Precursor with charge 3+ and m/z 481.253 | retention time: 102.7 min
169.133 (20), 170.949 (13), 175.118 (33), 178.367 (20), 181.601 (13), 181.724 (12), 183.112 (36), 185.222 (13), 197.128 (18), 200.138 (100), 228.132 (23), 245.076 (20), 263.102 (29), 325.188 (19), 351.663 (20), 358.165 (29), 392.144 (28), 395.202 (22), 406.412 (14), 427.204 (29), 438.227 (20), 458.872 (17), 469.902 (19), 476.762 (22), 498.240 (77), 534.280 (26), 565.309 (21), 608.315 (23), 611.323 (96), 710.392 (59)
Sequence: NLFDELVLAHDR
Confidence: firm, 99%
Modified residues: none
Elemental formula: C64H100N18O20
Cleavages seen: 8 of 11
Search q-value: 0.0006
Measured neutral mass: 1440.737 Da
Residues whose order the peaks leave open: N1-L2, E5-L6, H10-D11
Labelled peaks:
y1 175.118
a2 200.138
b2 228.132
internal-DE 245.076
internal-FD 263.102
internal-FDE 392.144
y3 427.204
y8 2+ 476.762
y4 498.240
y9 2+ 534.280
y5 611.323
y6 710.392

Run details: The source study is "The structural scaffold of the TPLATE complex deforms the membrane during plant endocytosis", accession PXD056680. This sample is of Arabidopsis thaliana origin. Peptides were produced with trypsin as the protease.